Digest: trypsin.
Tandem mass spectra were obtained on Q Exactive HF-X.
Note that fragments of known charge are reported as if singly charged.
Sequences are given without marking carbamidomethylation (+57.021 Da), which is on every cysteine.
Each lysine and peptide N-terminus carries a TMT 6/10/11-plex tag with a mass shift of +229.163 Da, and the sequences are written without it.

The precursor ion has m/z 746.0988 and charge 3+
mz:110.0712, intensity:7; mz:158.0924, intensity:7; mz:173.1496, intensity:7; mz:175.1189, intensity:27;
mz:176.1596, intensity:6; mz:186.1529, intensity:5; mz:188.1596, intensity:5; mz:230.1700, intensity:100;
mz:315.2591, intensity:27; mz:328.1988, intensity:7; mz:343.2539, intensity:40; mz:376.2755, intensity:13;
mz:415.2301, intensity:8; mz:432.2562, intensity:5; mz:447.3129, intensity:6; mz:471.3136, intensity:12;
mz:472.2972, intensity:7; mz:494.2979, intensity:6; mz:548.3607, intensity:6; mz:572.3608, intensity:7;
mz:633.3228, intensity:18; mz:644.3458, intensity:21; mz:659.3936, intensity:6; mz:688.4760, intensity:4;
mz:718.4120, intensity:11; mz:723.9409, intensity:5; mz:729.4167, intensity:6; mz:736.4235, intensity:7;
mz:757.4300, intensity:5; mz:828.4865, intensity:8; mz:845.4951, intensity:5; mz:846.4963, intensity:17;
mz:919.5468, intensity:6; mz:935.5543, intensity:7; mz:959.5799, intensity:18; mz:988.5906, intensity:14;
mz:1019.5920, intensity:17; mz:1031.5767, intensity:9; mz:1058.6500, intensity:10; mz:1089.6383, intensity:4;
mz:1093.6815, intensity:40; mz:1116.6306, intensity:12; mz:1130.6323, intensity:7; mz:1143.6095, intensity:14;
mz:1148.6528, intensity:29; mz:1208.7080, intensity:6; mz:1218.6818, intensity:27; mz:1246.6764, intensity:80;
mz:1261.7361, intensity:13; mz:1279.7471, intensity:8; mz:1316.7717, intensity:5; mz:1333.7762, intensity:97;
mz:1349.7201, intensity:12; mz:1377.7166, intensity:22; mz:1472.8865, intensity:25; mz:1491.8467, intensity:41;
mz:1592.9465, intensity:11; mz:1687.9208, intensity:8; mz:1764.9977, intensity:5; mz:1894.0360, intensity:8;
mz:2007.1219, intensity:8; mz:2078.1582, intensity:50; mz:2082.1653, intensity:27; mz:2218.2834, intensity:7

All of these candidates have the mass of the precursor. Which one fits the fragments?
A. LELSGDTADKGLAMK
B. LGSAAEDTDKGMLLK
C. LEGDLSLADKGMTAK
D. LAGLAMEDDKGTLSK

C, peptide LEGDLSLADKGMTAK.

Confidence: 0.99
Interpreted peaks: intact tag = 230.1700; a1 = 315.2591; b1 = 343.2539; y1 = 376.2755; y2 = 447.3129; b2 = 472.2972; y3 = 548.3607; b4 = 644.3458; y5-H2O = 718.4120; y5 = 736.4235; b5 = 757.4300; y6 = 1093.6815; b9 = 1143.6095; y7 = 1208.7080; y8-H2O = 1261.7361; y8 = 1279.7471; y11 = 1592.9465; y13 = 1764.9977; y14 = 1894.0360